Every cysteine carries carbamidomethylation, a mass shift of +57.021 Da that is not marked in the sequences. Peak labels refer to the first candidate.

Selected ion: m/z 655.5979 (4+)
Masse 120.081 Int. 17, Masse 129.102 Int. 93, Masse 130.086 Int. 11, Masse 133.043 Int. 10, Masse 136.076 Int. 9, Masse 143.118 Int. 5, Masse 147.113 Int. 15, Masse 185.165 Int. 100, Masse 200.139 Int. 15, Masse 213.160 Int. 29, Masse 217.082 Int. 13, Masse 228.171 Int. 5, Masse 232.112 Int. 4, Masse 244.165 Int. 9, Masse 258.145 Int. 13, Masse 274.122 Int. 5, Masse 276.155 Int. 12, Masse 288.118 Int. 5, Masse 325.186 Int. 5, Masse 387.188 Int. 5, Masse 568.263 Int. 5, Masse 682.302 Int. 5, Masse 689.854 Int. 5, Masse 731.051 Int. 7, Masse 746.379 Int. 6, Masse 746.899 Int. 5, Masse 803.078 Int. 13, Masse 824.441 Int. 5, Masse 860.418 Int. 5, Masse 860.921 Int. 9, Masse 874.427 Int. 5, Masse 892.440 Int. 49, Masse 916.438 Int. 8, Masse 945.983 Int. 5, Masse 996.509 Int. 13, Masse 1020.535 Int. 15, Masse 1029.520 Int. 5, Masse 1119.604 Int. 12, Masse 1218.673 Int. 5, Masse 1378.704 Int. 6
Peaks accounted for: 147.113 -> y1 +K | 276.155 -> y2 +E | 568.263 -> y4 +YE | 682.302 -> y5 +N | 892.440 -> y7 +PL | 1020.535 -> y8 +K | 1119.604 -> y9 +V | 1218.673 -> y10 +V | 1378.704 -> y11 +C | 689.854 -> y11^2 | 824.441 -> y14^2 +GVL | 945.983 -> y16^2 +NE | 996.509 -> y17^2 +T | 731.051 -> y19^3 +AK | 803.078 -> y21^3 +TD | 213.160 -> b2 +IV | 1029.520 -> b10 | 129.102 -> y1-H2O | 130.086 -> y1-NH3 | 258.145 -> y2-H2O | 387.188 -> y3-H2O | 874.427 -> y7-H2O | 185.165 -> a2 | 200.139 -> int(AK) | 217.082 -> int(TD) | 228.171 -> int(VK) | 274.122 -> int(LC) | 288.118 -> int(TDA) | 325.186 -> int(PLN) | 133.043 -> Imm-C(cam) | 136.076 -> Imm-Y
Candidate: IVTDAKTNEGVLCVVKPLNYEEK
Confidence: confident
Other contenders: none
Elemental formula: C115H191N29O38S
Calculated mass: 2618.3626 Da
Explained intensity: 88%
Taxon: Homo sapiens

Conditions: Source organism: Homo sapiens. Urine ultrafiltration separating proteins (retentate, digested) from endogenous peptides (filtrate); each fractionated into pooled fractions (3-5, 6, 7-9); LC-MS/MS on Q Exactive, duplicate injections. Experimental condition: material: urine; clinical group: healthy; extract: protein fraction (ultrafiltration retentate, digested); fraction: fraction 6; method: LC-MS/MS, Q Exactive. Fragmentation technique: HCD.